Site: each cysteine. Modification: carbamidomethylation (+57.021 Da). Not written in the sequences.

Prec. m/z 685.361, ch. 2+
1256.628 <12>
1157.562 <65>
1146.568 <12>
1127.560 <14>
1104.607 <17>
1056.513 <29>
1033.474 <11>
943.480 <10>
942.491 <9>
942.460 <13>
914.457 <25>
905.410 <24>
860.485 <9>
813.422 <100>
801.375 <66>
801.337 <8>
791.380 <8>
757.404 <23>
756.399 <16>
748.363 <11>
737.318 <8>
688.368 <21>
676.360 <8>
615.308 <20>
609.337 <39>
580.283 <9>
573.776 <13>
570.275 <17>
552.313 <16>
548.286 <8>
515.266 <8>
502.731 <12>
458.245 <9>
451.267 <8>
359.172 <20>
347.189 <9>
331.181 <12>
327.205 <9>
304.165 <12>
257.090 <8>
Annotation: y3 +LYR 451.27, y4 +T 552.31, y5 +G 609.34, y6 +F 756.40, y7 +G 813.42, y8 +E 942.46, y9 +N 1056.51, y10 +T 1157.56, y11 +V 1256.63, y10-H2O²⁺ 570.28, b8-NH3 801.38, p-H2O²⁺ 676.36
Best hit: IVTNEGFGTLYR (confident, 99%)
Mods: none; Bonds covered: 9 of 11; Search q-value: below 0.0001; Source protein: Probable mitochondrial phosphate carrier protein (SPBC1703.13c, Q9P7V8); Residues: 166-177; Stretches of unproven order: L10-R12
Probably co-isolated: IMNVIGEPVDER, 2+, precursor 686.35. Ions: b3 359.17, b4 458.25, y5 615.31, y8 914.46

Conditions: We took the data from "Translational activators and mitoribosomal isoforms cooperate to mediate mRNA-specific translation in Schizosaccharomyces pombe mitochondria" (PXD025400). Sample species: Schizosaccharomyces pombe 927. Sample conditions: material: mitochondria; extract: anti-cMyc immunoprecipitate. Proteolysis was carried out with trypsin. Instrument: timsTOF Pro.